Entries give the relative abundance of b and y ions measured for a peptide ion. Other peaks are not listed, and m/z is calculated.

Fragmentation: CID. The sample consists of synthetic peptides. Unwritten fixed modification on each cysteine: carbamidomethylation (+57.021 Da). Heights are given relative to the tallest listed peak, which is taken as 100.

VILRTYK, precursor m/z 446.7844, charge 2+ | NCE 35
(793.4930, 9) <y6>
(746.4559, 31) <b6>
(680.4090, 100) <y5>
(583.3926, 5) <b5>
(567.3250, 10) <y4>
(482.3449, 4) <b4>
(411.2238, 3) <y3>
(397.2502, 25) <y6++>
(373.7316, 1) <b6++>
(340.7081, 8) <y5++>
(326.2438, 1) <b3>
(310.1761, 3) <y2>
(292.2000, 1) <b5++>
(241.6761, 1) <b4++>
(213.1598, 14) <b2>
(147.1128, 5) <y1>

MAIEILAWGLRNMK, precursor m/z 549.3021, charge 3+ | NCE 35
(985.5176, 1) <b9>
(975.5193, 1) <y8>
(928.4961, 1) <b8>
(904.4822, 1) <y7>
(757.9292, 59) <y13++>
(750.3967, 3) <b13++>
(742.4167, 5) <b7>
(722.4106, 100) <y12++>
(718.4028, 3) <y6>
(684.8765, 2) <b12++>
(671.3796, 1) <b6>
(665.8687, 40) <y11++>
(601.3474, 14) <y10++>
(558.2956, 1) <b5>
(544.8053, 1) <y9++>
(488.2633, 7) <y8++>
(452.7447, 7) <y7++>
(445.2115, 5) <b4>
(392.1962, 1) <y3>
(359.7051, 2) <y6++>
(331.1943, 1) <y5++>
(316.1689, 4) <b3>
(278.1533, 1) <y2>
(203.0849, 8) <b2>

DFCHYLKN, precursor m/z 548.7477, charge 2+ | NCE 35
(981.4611, 1) <y7>
(964.4346, 18) <b7>
(836.3396, 100) <b6>
(834.3927, 14) <y6>
(723.2555, 25) <b5>
(674.3621, 18) <y5>
(560.1922, 6) <b4>
(537.3031, 18) <y4>
(491.2342, 29) <y7++>
(482.7209, 14) <b7++>
(423.1333, 6) <b3>
(417.7000, 19) <y6++>
(374.2398, 7) <y3>
(362.1314, 1) <b5++>
(337.6847, 1) <y5++>
(269.1552, 1) <y4++>
(263.1026, 4) <b2>
(261.1557, 13) <y2>

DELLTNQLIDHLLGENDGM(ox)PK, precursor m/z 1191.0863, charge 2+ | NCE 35
(1990.9717, 2) <b18>
(1933.9502, 64) <b17>
(1910.9276, 6) <y17>
(1818.9232, 10) <b16>
(1809.8800, 7) <y16>
(1704.8802, 39) <b15>
(1695.8370, 6) <y15>
(1575.8376, 11) <b14>
(1567.7784, 28) <y14>
(1518.8163, 100) <b13>
(1454.6945, 47) <y13>
(1405.7322, 56) <b12>
(1341.6104, 83) <y12>
(1292.6481, 30) <b11>
(1226.5834, 62) <y11>
(1155.5892, 12) <b10>
(1133.5729, 85) <y20++>
(1118.0336, 3) <b20++>
(1089.5245, 33) <y10>
(1069.5072, 42) <b19++>
(1069.0515, 12) <y19++>
(1040.5623, 14) <b9>
(976.4404, 57) <y9>
(967.4787, 2) <b17++>
(955.9675, 35) <y17++>
(927.4782, 23) <b8>
(905.4436, 15) <y16++>
(863.3564, 91) <y8>
(848.4222, 6) <y15++>
(814.3941, 19) <b7>
(806.3349, 9) <y7>
(788.4225, 3) <b14++>
(784.3929, 3) <y14++>
(703.3698, 3) <b12++>
(686.3356, 3) <b6>
(677.2923, 23) <y6>
(671.3088, 1) <y12++>
(572.2926, 7) <b5>
(563.2494, 6) <y5>
(545.2659, 2) <y10++>
(471.2449, 4) <b4>
(448.2224, 48) <y4>
(391.2010, 3) <y3>
(358.1609, 7) <b3>